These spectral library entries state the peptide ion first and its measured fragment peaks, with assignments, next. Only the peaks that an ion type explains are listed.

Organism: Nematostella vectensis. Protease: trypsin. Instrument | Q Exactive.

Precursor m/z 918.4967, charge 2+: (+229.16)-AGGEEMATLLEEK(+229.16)
230.17  100 cleaved tag
273.21  15 a1
301.21  16 b1
358.23  9 b2
376.28  55 y1
505.32  22 y2
544.29  8 b4
634.36  16 y3
645.34  7 a5
673.33  18 b5
747.44  13 y4
804.37  18 b6
860.53  10 y5
875.40  15 b7
909.48  16 parent-H2O²⁺
958.45  8 b8-H2O
961.57  8 y6
976.46  24 b8
1032.61  10 y7
1061.55  7 a9
1089.53  12 b9
1163.63  7 y8
1202.62  12 b10
1292.69  7 y9
1331.66  12 b11
1460.70  10 b12
1478.74  7 y11
1535.76  12 y12
Posterior probability: 99%

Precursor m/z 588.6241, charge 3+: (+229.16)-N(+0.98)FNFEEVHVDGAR
102.05  34 immonium E
110.07  100 immonium H
112.09  3 immonium R-NH3
120.08  58 immonium F
158.09  8 y1-NH3
175.12  24 y1
209.14  11 VH-CO internal
230.17  15 cleaved tag
237.13  13 VH internal
246.15  2 y2
259.09  4 EE internal
277.12  4 FE internal
286.15  3 y3-NH3
303.18  54 y3
336.20  3 VHV internal
345.20  20 b1
352.16  2 HVD internal
377.20  3 y7²⁺
401.18  3 y4-NH3
418.20  20 y4
432.72  3 y8-H2O²⁺
464.27  3 a2
492.27  13 b2
517.27  29 y5
578.31  5 a3
606.31  39 b3
624.30  3 b8²⁺
654.33  58 y6
725.38  5 a4
753.38  20 b4
854.42  5 a5
865.39  2 b5-NH3
882.42  25 b5
983.46  8 a6
1011.46  31 b6
1082.53  3 a7
1110.52  5 b7
Posterior probability: 99%

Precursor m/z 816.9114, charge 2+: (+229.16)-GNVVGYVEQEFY
101.07  12 immonium Q
102.06  14 immonium E
120.08  88 immonium F
136.08  64 immonium Y
182.08  25 y1
193.10  4 GY-CO internal
201.12  5 VE-CO internal
221.09  3 GY internal
229.12  16 VE internal
230.17  7 cleaved tag
240.10  42 EQ-H2O internal
249.12  8 EF-CO internal
258.11  34 EQ internal
277.12  4 EF internal
320.16  5 VGY internal
329.15  20 y2
357.18  5 VEQ internal
369.14  7 EQE-H2O internal
387.15  6 EQE internal
401.23  14 b2
405.18  3 QEF internal
472.31  18 a3
500.30  39 b3
568.24  2 y4-H2O
571.38  6 a4
599.37  46 b4
656.39  75 b5
791.46  32 a6
819.45  100 b6
890.53  10 a7
918.52  44 b7
1019.57  5 a8
1047.57  35 b8
1147.62  2 a9
1175.63  9 b9
1276.66  3 a10
1304.66  8 b10
Posterior probability: 99%

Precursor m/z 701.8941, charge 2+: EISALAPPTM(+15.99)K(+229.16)
102.05  4 a1
215.14  13 a2
225.12  4 b2-H2O
230.17  14 cleaved tag
243.13  8 b2
254.15  7 ISA-H2O internal
272.16  12 ISA internal
312.15  10 b3-H2O
330.16  4 b3
343.20  7 SALA internal
373.21  2 a4
376.27  13 y1
383.19  17 b4-H2O
401.20  11 b4
459.31  5 y2-CH4SO
486.29  3 a5
496.28  2 b5-H2O
514.29  2 b5
523.31  3 y2
560.36  7 y3-CH4SO
624.36  5 y3
657.41  18 y4-CH4SO
721.41  10 y4
754.46  78 y5-CH4SO
818.46  100 y5
825.50  12 y6-CH4SO
889.50  8 y6
938.58  2 y7-CH4SO
Posterior probability: 99%

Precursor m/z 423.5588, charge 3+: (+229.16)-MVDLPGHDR
110.07  15 immonium H
112.09  2 immonium R-NH3
155.08  4 PG internal
158.09  2 y1-NH3
167.09  1 GH-CO internal
175.12  33 y1
195.09  7 GH internal
230.17  10 cleaved tag
253.09  3 HD internal
290.14  7 y2
310.11  2 GHD internal
333.21  5 a1
361.21  20 b1
407.17  4 PGHD internal
410.18  2 y3-NH3
427.20  22 y3
432.28  3 a2
460.28  17 b2
467.20  3 y4-NH3
484.22  43 y4
563.27  3 y5-H2O
564.25  4 y5-NH3
575.30  100 b3
581.28  65 y5
660.39  3 a4
688.39  7 b4
694.36  2 y6
Posterior probability: 99%